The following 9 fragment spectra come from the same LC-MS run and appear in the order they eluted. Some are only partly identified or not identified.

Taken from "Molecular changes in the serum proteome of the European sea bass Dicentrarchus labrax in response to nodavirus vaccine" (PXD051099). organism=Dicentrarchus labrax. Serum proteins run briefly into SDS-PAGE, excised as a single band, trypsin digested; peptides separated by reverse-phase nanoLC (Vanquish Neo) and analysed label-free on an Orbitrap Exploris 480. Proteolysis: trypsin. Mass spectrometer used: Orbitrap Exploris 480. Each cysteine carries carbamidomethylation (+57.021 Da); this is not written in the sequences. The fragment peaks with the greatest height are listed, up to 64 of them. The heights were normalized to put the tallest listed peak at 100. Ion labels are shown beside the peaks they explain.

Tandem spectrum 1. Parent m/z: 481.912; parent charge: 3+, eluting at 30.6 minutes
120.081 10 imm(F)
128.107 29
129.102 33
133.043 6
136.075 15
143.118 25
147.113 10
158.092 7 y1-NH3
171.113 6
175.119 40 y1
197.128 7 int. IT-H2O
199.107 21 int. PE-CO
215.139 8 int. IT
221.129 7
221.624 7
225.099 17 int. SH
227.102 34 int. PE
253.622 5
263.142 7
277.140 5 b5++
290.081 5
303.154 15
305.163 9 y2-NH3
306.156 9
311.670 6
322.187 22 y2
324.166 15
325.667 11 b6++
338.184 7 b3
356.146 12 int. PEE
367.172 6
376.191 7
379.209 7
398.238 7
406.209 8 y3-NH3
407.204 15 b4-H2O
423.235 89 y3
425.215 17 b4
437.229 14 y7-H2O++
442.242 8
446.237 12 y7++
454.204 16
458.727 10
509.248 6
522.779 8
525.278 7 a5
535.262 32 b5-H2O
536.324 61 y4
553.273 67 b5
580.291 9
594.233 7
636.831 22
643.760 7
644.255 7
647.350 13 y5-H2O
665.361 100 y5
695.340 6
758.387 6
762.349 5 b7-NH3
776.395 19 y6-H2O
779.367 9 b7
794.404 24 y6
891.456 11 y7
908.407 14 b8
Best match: ISHSQPEEITFR (confidence 75%)

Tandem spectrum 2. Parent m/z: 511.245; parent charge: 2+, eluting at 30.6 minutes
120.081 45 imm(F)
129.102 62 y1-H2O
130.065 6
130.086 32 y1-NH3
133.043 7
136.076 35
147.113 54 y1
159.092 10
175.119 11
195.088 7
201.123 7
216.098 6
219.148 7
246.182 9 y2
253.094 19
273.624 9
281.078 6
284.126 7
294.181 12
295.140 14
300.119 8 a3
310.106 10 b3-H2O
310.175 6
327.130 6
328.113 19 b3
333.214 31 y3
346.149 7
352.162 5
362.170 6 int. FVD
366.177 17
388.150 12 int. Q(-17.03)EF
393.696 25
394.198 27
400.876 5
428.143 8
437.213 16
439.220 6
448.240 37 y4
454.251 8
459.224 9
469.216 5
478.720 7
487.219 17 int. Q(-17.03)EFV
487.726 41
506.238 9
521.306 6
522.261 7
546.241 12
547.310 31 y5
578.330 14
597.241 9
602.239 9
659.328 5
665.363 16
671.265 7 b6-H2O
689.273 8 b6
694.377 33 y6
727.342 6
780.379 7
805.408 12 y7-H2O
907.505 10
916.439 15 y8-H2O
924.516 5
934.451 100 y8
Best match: SQ(-17.03)EFVDSVK (confidence 70%)

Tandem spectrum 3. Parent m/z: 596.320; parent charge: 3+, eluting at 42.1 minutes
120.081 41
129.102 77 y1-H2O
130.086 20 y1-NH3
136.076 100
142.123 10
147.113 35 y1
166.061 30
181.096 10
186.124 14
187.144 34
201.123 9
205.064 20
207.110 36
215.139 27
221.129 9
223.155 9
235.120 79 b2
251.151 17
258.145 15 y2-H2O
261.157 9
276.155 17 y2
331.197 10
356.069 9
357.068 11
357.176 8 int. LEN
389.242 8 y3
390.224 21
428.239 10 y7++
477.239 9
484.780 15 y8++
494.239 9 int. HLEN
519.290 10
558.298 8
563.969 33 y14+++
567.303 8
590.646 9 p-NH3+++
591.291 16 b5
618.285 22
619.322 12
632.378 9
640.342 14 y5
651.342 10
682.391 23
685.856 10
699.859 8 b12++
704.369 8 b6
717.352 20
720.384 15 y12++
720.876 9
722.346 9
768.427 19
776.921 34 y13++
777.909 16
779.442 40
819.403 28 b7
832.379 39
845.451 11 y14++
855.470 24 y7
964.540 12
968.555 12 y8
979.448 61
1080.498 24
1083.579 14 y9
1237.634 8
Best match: PHLENLDLSKNHLEK (confidence 99%)
Theoretical neutral mass: 1785.9373 Da | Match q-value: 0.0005

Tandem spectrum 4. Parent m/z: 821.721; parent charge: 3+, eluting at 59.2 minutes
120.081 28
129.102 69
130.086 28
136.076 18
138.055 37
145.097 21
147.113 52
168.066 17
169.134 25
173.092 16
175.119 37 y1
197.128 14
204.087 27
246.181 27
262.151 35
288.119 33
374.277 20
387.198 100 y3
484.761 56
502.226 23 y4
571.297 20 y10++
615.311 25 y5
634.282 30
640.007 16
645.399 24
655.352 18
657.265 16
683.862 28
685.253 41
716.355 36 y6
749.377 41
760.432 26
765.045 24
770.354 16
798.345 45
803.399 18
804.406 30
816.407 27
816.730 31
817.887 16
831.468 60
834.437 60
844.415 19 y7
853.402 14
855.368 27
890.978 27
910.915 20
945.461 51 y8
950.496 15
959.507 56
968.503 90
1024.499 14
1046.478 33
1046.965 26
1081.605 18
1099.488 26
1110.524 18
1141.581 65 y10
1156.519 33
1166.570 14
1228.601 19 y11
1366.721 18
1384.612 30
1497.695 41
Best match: AGSVSCEASLSGQSPVTQTLDPDR picked at isotope +1 (confidence 90%)
Theoretical neutral mass: 2461.1391 Da | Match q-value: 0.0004

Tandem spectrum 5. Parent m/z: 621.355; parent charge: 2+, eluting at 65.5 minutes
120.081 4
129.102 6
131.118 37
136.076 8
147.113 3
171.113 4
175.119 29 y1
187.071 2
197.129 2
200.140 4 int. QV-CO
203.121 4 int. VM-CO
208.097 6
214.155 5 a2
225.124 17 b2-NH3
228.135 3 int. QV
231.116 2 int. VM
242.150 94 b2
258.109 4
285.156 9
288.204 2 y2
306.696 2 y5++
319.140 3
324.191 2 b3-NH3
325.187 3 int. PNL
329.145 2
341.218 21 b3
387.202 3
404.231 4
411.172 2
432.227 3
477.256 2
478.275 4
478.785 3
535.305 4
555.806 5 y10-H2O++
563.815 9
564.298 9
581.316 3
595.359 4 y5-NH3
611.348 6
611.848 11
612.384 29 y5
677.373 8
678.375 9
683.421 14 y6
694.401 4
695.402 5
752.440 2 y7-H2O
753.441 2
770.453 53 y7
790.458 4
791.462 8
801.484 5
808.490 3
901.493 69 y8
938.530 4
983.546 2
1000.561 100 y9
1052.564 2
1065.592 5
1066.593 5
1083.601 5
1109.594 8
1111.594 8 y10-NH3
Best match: LQVMSAPNLLR (confidence 99%)
Theoretical neutral mass: 1240.6962 Da | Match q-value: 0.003

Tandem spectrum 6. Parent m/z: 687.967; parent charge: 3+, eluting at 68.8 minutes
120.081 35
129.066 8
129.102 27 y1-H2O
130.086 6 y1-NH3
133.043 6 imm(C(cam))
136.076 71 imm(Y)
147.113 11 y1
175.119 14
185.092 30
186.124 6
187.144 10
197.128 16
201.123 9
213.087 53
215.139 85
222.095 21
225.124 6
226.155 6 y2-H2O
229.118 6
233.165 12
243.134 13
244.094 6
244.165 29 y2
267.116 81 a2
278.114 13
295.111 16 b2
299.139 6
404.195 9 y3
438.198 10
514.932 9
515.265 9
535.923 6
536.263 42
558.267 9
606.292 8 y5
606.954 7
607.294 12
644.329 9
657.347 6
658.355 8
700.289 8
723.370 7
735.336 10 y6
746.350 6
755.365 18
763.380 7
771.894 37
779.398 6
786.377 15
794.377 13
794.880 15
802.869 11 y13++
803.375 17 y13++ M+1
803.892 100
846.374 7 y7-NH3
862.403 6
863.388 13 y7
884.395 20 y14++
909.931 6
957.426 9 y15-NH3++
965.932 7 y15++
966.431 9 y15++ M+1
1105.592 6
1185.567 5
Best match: MYYNVEYTIQETTCPK and a sodium ion in place of a proton (+21.982 Da), position not fixed by the fragments (confidence 90%)

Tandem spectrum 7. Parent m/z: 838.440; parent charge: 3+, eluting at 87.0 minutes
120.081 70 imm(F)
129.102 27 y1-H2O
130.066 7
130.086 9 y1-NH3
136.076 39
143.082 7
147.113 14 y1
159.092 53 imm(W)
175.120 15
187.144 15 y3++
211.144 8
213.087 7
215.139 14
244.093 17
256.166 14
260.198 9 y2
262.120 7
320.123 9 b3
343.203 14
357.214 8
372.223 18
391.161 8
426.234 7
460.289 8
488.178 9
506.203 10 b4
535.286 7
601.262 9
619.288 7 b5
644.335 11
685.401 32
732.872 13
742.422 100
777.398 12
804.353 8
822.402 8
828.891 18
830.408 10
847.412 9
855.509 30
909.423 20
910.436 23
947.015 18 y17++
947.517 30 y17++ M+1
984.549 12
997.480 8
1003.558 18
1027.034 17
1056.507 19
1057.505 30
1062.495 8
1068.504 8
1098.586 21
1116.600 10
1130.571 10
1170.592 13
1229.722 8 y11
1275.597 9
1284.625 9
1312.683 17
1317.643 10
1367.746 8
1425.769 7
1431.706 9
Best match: GDFWLGNQNLHLLTNQGETILK picked at isotope +2 (confidence 90%)
Theoretical neutral mass: 2510.2918 Da | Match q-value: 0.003

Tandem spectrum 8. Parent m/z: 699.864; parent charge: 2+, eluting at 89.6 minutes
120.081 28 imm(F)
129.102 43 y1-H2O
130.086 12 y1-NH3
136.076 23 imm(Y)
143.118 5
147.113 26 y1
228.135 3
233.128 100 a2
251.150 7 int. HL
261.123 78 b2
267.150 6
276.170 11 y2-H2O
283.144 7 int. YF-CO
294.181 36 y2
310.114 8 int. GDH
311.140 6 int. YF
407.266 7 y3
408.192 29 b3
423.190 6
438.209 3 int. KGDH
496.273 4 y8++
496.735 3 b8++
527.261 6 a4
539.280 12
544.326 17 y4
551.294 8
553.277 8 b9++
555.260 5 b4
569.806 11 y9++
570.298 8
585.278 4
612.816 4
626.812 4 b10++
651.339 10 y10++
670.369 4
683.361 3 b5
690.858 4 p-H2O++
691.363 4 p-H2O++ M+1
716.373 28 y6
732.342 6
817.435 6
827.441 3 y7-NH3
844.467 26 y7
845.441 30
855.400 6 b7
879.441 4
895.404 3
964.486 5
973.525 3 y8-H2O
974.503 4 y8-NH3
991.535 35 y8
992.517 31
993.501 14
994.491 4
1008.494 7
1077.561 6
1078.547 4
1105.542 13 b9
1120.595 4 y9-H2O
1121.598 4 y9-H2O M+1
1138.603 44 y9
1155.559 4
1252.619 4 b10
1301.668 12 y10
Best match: PYFFKGDHLFK (confidence 99%)
Theoretical neutral mass: 1397.7132 Da | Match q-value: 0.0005

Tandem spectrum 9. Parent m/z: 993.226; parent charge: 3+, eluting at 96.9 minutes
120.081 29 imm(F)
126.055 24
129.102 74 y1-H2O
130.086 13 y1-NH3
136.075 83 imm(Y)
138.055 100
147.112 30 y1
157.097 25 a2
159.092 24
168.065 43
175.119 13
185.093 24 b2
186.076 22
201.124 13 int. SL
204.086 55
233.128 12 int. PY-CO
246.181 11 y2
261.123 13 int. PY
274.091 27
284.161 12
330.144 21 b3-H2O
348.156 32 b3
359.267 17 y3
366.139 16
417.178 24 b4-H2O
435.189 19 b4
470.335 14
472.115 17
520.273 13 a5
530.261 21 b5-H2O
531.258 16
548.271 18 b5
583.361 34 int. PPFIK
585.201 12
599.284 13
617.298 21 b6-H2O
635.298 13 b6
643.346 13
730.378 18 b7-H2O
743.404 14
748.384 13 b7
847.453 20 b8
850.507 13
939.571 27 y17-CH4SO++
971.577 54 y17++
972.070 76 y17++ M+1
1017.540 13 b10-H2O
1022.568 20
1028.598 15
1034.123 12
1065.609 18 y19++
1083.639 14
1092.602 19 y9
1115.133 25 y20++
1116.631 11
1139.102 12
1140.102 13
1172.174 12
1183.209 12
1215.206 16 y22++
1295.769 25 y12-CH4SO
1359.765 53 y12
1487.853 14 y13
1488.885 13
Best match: SPYSLSLVSTPPFIKPGLPYM(+15.99)VQVLVK picked at isotope +1 (confidence 95%)
Theoretical neutral mass: 2975.6446 Da | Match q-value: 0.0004